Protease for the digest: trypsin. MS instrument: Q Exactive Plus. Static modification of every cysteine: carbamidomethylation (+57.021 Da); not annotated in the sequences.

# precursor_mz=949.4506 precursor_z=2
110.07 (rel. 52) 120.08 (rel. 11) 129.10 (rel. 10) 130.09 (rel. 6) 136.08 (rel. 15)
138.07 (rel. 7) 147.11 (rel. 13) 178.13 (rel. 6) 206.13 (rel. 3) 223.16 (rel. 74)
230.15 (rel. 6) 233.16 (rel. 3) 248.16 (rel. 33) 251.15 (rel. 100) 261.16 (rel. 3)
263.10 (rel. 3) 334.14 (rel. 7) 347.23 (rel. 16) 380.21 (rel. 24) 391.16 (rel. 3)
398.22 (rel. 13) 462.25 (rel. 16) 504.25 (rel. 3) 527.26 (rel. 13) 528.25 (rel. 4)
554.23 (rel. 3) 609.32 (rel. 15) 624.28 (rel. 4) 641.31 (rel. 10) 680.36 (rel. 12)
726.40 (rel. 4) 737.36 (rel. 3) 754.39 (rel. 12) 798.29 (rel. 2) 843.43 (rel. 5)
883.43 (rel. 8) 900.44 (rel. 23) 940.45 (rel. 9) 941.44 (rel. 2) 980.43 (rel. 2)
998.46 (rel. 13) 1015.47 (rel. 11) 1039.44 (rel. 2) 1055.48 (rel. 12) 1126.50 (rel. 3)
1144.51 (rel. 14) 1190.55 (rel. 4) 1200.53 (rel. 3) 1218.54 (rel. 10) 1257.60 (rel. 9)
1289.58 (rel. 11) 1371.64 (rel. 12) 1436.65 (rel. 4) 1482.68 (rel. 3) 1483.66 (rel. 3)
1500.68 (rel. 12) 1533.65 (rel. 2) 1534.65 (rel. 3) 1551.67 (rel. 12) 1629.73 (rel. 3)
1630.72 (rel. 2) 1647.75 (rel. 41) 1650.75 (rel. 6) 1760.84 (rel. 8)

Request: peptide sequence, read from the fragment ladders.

The 2+ precursor ion, m/z 949.4506, has neutral mass 1896.887 Da.

y ladder, read from the C-terminal end, beginning with water plus a proton (19.018):
y1 147.11: +128.09 = K
y2 248.16: +101.05 = T
y3 347.23: +99.07 = V
y4 462.25: +115.02 = D
y5 609.32: +147.07 = F
y6 680.36: +71.04 = A
y7 843.43: +163.07 = Y
y8 900.44: +57.01 = G
y9 1015.47: +115.03 = D
y10 1144.51: +129.04 = E
y11 1257.60: +113.09 = L/I
y12 1371.64: +114.04 = N
y13 1500.68: +129.04 = E
y14 1647.75: +147.07 = F
y15 1760.84: +113.09 = L/I
Subtracting the last y ion from MH+: 137.05 = H

b series, reading in from the N-terminus, initial value a proton (1.007):
b2 251.15: +250.14 = a mass that would fit H + L/I
b3 398.22: +147.07 = F
b4 527.26: +129.04 = E
b5 641.31: +114.05 = N
b6 754.39: +113.08 = L/I
b7 883.43: +129.04 = E
b8 998.46: +115.03 = D
b9 1055.48: +57.02 = G
b10 1218.54: +163.06 = Y
b11 1289.58: +71.04 = A
b12 1436.65: +147.07 = F
b13 1551.67: +115.02 = D
b14 1650.75: +99.08 = V
Last b -> MH+ - H2O (whole peptide): 229.13 = a mass that would fit K + T

The spectrum matches HLFENLEDGYAFDVTK, whose calculated mass is 1896.889 Da. Note that the steps do not separate L from I.

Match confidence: very high, 99%
Interpreted peaks: imm. H 110.07 | imm. F 120.08 | y1-H2O 129.10 | y1-NH3 130.09 | imm. Y 136.08 | y1 147.11 | a2 223.16 | y2-H2O 230.15 | internal-LF-CO 233.16 | y2 248.16 | b2 251.15 | internal-LF 261.16 | internal-FD 263.10 | internal-AFD 334.14 | y3 347.23 | b3-H2O 380.21 | internal-FEN 391.16 | b3 398.22 | y4 462.25 | internal-LFEN 504.25 | b4 527.26 | b9++ 528.25 | y5 609.32 | b5-NH3 624.28 | b5 641.31 | y6 680.36 | a6 726.40 | b6-NH3 737.36 | b6 754.39 | y7 843.43 | b7 883.43 | y8 900.44 | p-H2O++ 940.45 | b8 998.46 | y9 1015.47 | b9 1055.48 | y10-H2O 1126.50 | y10 1144.51 | a10 1190.55 | b10-H2O 1200.53 | b10 1218.54 | y11 1257.60 | b11 1289.58 | y12 1371.64 | b12 1436.65 | y13-H2O 1482.68 | y13-NH3 1483.66 | y13 1500.68 | b13-H2O 1533.65 | b13-NH3 1534.65 | b13 1551.67 | y14-H2O 1629.73 | y14-NH3 1630.72 | y14 1647.75 | b14 1650.75 | y15 1760.84